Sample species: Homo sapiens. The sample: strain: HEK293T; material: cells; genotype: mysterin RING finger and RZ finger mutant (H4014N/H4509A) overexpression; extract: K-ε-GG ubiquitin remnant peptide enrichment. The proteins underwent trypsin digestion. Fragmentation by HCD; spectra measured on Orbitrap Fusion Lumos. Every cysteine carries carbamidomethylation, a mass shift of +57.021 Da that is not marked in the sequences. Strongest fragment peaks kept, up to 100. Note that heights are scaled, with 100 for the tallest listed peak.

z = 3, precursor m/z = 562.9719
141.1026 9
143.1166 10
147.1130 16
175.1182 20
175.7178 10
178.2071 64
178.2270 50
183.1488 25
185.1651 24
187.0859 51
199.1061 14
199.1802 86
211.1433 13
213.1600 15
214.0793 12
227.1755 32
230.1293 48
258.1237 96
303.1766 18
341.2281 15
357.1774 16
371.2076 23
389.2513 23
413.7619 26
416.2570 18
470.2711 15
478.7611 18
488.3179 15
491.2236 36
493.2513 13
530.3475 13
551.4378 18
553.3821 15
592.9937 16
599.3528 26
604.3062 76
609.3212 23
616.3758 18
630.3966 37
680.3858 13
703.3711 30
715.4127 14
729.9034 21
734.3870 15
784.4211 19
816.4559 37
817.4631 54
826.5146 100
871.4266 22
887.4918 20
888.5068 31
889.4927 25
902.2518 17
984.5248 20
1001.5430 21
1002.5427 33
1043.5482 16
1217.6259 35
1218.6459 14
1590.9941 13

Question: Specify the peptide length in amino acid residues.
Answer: 14 residues.

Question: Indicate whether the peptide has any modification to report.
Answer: Reportable modification: yes; a diglycine remnant of ubiquitin on K13.

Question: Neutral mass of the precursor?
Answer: It comes to 1685.894 Da, via (m/z − 1.00728) × 3.

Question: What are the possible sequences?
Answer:
#1 AWLVSSGCPLQVK(+114.04)K (prob. 0.98)

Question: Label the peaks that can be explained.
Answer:
147.1130	y1
230.1293	a2
258.1237	b2
371.2076	b3
389.2513	y2
413.7619	y6++
470.2711	b4
488.3179	y3
599.3528	y4-NH3
609.3212	y10++
616.3758	y4
826.5146	y6
1217.6259	y10